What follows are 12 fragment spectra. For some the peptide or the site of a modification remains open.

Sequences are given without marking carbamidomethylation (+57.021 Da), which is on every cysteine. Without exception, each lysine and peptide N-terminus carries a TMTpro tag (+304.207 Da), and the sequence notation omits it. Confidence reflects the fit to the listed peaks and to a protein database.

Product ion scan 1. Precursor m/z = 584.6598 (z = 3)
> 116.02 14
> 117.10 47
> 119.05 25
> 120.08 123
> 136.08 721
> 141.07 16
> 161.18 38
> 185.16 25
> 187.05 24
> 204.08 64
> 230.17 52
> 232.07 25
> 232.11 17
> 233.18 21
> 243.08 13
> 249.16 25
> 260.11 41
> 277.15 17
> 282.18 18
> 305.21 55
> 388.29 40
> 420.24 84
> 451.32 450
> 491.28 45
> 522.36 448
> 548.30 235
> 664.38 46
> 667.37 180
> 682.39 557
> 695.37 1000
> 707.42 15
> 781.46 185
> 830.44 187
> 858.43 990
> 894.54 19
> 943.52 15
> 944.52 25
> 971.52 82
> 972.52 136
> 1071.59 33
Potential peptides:
* DAGFYIVCAK (99%)
Mods: only the fixed ones | Chemical formula: C68[13C]14H128N14[15N]4O21S | Error: +0.1 ppm | Bonds covered: 9 of 9 | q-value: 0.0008 | Taxon: Python bivittatus
Annotated peaks: [(120.08, "immonium F"), (136.08, "immonium Y"), (204.08, "CA-CO internal"), (232.07, "CA internal"), (232.11, "VC-CO internal"), (249.16, "YI-CO internal"), (260.11, "VC internal"), (277.15, "YI internal"), (305.21, "cleaved tag"), (420.24, "b1"), (451.32, "y1"), (491.28, "b2"), (522.36, "y2"), (548.30, "b3"), (664.38, "y3-H2O"), (667.37, "a4"), (682.39, "y3"), (695.37, "b4"), (781.46, "y4"), (830.44, "a5"), (858.43, "b5"), (894.54, "y5"), (943.52, "a6"), (971.52, "b6")]

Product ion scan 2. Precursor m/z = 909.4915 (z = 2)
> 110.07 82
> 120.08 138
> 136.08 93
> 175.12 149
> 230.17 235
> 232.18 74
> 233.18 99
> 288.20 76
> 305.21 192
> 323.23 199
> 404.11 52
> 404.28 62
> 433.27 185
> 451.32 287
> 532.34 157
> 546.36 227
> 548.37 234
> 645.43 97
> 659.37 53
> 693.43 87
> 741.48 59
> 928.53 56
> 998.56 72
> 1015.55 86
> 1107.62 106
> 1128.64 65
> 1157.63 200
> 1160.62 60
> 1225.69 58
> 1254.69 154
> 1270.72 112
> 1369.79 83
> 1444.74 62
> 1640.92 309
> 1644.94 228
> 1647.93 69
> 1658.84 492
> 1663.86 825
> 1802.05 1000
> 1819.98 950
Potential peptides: unidentified

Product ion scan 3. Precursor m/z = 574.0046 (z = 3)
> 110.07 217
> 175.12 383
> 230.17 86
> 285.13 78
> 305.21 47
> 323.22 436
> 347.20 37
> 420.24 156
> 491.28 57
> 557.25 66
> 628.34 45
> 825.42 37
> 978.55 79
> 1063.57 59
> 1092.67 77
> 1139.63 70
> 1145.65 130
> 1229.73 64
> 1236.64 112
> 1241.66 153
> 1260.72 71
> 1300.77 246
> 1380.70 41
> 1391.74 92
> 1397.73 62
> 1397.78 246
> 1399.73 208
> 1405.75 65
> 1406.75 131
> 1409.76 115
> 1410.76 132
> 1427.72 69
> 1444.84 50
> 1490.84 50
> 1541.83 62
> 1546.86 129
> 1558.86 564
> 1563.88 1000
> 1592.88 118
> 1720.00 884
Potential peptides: no confident match

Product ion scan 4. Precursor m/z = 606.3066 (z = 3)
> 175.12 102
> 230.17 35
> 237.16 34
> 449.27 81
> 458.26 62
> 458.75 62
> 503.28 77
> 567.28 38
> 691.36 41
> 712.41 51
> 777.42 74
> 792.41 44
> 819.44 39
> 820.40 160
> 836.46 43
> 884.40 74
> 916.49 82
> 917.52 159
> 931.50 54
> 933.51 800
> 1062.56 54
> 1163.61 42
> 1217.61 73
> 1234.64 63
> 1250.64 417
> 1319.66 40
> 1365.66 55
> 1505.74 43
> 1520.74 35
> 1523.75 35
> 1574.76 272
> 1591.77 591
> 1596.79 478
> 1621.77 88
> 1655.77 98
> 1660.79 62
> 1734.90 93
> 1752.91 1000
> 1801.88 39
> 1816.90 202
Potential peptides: unassigned

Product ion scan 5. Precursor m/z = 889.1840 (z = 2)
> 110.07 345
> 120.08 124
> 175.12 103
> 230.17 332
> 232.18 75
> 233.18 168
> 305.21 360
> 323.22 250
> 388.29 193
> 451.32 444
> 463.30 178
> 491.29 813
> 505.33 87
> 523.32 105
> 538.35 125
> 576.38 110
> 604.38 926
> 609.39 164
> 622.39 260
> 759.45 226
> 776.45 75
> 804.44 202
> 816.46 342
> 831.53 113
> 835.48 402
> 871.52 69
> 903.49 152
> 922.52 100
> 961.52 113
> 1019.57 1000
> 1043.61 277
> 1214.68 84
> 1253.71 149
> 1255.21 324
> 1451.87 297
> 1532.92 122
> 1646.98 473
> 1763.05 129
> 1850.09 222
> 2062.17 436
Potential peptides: no confident match

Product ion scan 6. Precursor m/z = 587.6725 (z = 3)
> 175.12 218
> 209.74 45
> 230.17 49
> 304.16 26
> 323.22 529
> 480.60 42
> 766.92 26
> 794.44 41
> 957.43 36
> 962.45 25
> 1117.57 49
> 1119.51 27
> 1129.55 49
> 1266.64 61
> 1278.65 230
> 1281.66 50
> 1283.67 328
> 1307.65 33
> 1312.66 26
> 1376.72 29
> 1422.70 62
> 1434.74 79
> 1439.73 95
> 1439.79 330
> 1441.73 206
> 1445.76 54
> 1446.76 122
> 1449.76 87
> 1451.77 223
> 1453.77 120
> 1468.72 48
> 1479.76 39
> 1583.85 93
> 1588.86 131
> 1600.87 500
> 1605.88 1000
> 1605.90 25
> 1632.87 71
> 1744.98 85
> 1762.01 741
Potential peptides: unidentified

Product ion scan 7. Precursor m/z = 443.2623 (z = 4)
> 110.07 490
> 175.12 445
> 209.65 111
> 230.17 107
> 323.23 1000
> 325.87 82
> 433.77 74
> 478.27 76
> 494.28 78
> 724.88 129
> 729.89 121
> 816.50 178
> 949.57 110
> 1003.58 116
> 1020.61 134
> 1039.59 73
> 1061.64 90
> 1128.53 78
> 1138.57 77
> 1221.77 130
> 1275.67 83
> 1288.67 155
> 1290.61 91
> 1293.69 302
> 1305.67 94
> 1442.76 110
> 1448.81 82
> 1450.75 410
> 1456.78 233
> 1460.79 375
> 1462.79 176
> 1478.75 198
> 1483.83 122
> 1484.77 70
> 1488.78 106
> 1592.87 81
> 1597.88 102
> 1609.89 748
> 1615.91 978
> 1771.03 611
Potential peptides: no reliable match

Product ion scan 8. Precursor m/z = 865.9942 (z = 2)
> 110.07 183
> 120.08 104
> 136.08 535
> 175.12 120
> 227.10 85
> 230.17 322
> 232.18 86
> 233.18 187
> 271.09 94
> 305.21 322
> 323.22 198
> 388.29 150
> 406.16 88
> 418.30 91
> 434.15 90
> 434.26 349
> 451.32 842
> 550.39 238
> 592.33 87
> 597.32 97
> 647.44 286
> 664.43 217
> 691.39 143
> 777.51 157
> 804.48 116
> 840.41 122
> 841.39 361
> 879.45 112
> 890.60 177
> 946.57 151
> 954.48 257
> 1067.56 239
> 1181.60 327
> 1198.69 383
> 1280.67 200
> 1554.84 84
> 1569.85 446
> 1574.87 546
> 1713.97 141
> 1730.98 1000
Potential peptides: unidentified

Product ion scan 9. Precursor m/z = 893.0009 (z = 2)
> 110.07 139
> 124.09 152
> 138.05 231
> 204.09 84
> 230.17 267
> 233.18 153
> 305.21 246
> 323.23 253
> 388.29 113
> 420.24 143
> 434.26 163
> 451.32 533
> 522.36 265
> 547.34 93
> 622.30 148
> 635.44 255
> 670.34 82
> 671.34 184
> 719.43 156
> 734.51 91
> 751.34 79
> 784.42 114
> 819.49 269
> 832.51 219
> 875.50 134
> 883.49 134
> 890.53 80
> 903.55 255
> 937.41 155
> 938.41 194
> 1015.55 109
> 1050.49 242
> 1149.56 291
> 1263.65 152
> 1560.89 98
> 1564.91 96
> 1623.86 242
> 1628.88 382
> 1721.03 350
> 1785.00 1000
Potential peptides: none found

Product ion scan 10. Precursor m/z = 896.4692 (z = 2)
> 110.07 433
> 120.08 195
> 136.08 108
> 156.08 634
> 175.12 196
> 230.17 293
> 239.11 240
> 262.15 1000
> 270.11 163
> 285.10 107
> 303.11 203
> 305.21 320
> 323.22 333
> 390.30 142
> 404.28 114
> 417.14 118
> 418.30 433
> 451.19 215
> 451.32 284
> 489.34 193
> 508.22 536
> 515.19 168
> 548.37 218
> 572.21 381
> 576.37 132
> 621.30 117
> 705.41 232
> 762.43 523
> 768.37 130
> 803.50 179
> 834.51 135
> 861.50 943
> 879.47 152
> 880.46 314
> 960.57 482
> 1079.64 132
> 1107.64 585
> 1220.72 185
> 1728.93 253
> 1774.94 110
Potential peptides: not identified

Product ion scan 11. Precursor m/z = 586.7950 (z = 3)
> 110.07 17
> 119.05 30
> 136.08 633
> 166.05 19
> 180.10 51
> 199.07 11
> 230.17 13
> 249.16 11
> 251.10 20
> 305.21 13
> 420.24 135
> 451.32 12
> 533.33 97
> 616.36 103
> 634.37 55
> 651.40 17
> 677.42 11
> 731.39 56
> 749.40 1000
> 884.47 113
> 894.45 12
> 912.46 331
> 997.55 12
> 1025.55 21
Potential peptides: no confident match

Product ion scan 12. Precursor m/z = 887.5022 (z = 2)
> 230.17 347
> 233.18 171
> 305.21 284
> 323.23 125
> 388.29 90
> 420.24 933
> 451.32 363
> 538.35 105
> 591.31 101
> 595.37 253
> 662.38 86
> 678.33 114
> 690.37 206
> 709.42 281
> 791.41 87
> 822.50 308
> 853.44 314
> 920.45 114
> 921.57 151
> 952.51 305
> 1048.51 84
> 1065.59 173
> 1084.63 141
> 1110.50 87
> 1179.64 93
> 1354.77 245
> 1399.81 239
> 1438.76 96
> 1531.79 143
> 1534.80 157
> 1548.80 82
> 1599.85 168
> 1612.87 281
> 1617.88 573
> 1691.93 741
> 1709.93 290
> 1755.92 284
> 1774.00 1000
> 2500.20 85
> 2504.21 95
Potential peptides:
* DGSFQIANVSK (65%)
Annotated peaks: [(305.21, "cleaved tag"), (420.24, "b1"), (451.32, "y1"), (538.35, "y2"), (822.50, "y5"), (952.51, "b6"), (1354.77, "y10"), (1774.00, "p")]

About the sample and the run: The origin of the sample is Python bivittatus. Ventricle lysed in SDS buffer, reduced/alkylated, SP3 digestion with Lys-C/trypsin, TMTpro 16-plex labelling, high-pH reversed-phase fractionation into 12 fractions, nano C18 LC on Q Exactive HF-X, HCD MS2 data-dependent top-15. Enzyme: trypsin. Tandem mass spectra were obtained on Q Exactive HF-X. The software merged each recognised isotope cluster into one peak at charge 1.